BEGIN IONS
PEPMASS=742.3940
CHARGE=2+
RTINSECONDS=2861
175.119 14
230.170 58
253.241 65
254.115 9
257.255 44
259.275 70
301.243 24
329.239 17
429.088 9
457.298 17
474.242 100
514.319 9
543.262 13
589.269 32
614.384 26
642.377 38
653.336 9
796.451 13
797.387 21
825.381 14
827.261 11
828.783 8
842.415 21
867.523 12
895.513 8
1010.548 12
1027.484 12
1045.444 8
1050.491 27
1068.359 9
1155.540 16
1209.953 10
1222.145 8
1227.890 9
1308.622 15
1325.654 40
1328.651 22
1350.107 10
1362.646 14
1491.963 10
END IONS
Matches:
#1 [+229.1629]-VQGQPGVN[+0.9840]GQNR [99%]
PTMs: a TMT 6/10/11-plex tag on the N-terminus and deamidation on N8
Molecular formula: C58[13C]4H103N20[15N]O21
Error: -0.5 ppm
Cleavages seen: 8 of 11
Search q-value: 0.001
Identified fragments: 175.119 is y1, 230.170 is intact tag, 301.243 is a1, 329.239 is b1, 457.298 is b2, 474.242 is y4, 514.319 is b3, 589.269 is y5, 614.384 is a4, 642.377 is b4, 796.451 is b6, 825.381 is y8-NH3, 842.415 is y8, 867.523 is a7, 895.513 is b7, 1010.548 is b8, 1027.484 is y10, 1155.540 is y11

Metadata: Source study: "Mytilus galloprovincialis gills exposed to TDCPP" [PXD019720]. The biological material was derived from Mytilus galloprovincialis. Conditions of this sample: run type: fraction series; material: gills; mixed conditions: control, solvent control (acetone) and TDCPP 10 µg/L at 7 and 28 days; extract: high pH reversed-phase peptide fraction; fraction: fraction 2. Enzymatic digestion was performed using trypsin. MS instrument: LTQ Orbitrap Elite.